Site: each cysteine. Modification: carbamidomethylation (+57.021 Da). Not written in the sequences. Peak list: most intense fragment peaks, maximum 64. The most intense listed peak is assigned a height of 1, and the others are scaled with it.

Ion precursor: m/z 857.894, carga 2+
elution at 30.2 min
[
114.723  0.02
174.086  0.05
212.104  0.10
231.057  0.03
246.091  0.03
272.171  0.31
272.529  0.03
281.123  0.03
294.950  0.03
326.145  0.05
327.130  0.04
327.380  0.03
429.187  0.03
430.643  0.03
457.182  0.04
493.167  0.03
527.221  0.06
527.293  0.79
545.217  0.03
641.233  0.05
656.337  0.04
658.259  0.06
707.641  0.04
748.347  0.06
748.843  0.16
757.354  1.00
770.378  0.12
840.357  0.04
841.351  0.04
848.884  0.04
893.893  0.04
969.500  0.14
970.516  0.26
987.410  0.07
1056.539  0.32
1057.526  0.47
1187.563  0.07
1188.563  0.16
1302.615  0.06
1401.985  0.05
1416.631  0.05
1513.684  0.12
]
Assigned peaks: a2+ = 174.086 | internal-PN = 212.104 | internal-NM = 246.091 | y2+ = 272.171 | b3-H2O+ = 281.123 | internal-PNN = 326.145 | internal-PNNM = 457.182 | b5+ = 527.221 | y5+ = 527.293 | b6-NH3+ = 641.233 | y6+ = 656.337 | b6+ = 658.259 | y14-H2O++ = 748.347 | y14-NH3++ = 748.843 | y14++ = 757.354 | y7+ = 770.378 | b8-H2O+ = 840.357 | b8-NH3+ = 841.351 | prec-H2O++ = 848.884 | y10+ = 1057.526 | y11+ = 1188.563 | y12+ = 1302.615
Candidate peptides:
1. NSPNNMSLSNQ[+0.9840]PGTPR (probable)
Modifications: deamidation on Q11
Theoretical neutral mass: 1713.7740 Da
Explained intensity: 72%
Backbone bonds with an ion: 8 of 15
Source protein: Single-stranded DNA-binding protein 2 (SSBP2, P81877)
Protein positions: 320-335
Species: Homo sapiens
Neutral mass: 1713.773 Da
Residues the ladder does not order: N1-S2, P3-N4, S7-S9, P12-T14, P15-R16

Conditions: Sample origin: Homo sapiens. Proteins were digested with trypsin. Dissociation method: HCD.